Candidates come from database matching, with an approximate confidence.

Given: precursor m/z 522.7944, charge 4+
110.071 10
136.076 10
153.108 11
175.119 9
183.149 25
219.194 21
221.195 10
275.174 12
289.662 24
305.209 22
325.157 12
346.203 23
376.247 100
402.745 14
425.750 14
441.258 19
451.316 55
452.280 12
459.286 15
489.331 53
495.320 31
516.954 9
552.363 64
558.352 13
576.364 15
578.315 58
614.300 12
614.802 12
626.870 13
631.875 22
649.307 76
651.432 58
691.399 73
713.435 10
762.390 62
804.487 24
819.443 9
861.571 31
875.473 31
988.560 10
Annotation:
451.316 → y1 +K[iTRAQ8plex]
552.363 → y2 +T
651.432 → y3 +V
861.571 → y5 +PI
376.247 → b1 +[iTRAQ8plex]-A
489.331 → b2 +L
576.364 → b3 +S
819.443 → b5 +QD
558.352 → b3-H2O
305.209 → intact tag
Sequence: [iTRAQ8plex]-ALSQDFNM[Oxidation]PIVTK[iTRAQ8plex]
Estimated probability: 0.99
Calculated monoisotopic mass: 2087.1546 Da; Mass error: -2.9 ppm; Explained intensity: 38%; Bond coverage: 8 of 12; Source protein: Uncharacterized protein (PHATRDRAFT_42989, B7FQ91); Protein positions: 79-91; Protein's organism: Phaeodactylum tricornutum; Precursor neutral mass: 2087.148 Da; Residues whose order the peaks leave open: Q4-D5, F6-M8, P9-I10

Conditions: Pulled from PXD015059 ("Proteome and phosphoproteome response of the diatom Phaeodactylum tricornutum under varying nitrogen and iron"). Taxonomy: Phaeodactylum tricornutum. Experimental condition: material: cells. For digestion, trypsin was used. The mass spectrometer used for acquisition was LTQ Orbitrap Velos.